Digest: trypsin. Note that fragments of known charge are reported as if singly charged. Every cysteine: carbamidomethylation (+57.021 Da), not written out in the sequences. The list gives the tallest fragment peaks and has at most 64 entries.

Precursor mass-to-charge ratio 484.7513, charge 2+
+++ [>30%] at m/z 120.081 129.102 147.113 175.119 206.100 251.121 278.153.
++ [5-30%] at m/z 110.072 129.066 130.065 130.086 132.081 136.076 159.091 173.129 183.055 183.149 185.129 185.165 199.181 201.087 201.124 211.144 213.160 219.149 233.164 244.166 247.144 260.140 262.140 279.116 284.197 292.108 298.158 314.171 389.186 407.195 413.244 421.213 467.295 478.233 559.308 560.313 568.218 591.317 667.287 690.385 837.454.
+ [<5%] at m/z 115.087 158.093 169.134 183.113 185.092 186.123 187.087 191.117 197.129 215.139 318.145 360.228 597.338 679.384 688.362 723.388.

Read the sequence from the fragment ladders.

A neutral mass of 967.488 Da follows from the precursor at m/z 484.7513 with charge 2+.

The y ladder begins at 19.018 (water plus a proton) and is read from the C-terminus:
y1 147.113: +128.095 = K
y2 278.153: +131.040 = M
y3 407.195: +129.042 = E
y4 478.233: +71.038 = A
y5 591.317: +113.084 = L/I
y6 690.385: +99.068 = V
y7 837.454: +147.069 = F
Subtracting the last y ion from MH+: 131.04 = M

Calculated mass 967.487 Da; matched peptide MFVLAEMK. The masses do not tell L from I, so that choice is not read from the ladders.

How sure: firm
Peak labels:
251.121	a2
120.081	imm. F
129.102	y1-H2O
278.153	y2
147.113	y1
279.116	b2
690.385	y6
591.317	y5
478.233	y4
314.171	LAE internal
130.086	y1-NH3
389.186	y3-H2O
185.165	VL-CO internal
213.160	VL internal
837.454	y7
185.129	LA internal
219.149	FV-CO internal
284.197	VLA internal
260.140	y2-H2O
201.087	AE internal
247.144	FV internal
407.195	y3
360.228	FVL internal